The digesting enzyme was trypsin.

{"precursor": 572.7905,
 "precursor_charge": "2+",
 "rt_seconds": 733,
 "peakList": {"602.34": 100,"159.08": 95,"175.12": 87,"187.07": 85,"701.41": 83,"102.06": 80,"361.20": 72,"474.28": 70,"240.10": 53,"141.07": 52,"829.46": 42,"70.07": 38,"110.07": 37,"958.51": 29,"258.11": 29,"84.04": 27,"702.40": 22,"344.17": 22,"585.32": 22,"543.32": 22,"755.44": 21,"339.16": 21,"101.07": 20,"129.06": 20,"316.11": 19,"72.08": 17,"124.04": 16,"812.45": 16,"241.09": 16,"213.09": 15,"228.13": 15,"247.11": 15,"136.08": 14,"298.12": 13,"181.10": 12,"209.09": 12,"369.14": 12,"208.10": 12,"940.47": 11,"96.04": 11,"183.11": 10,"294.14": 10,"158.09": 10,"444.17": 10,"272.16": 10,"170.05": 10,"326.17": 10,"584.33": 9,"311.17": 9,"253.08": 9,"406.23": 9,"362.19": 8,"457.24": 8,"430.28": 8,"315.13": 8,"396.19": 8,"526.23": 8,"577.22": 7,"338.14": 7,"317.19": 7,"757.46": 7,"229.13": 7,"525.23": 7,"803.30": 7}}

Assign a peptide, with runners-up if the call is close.
GEEQVQIWR
Chance of being right: 99%

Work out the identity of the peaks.
72.08 Imm-V, 84.04 Imm-E-18, 101.07 Imm-Q, 102.06 Imm-E, 158.09 y1-17, 159.08 a2, 175.12 y1, 187.07 b2, 228.13 internal QV, 240.10 internal EQ-18, 258.11 internal EQ, 316.11 b3, 344.17 y2-17, 361.20 y2, 444.17 b4, 474.28 y3, 525.23 b5-18, 584.33 y4-18, 585.32 y4-17, 602.34 y4, 701.41 y5, 702.40 y5 M+1, 812.45 y6-17, 829.46 y6, 958.51 y7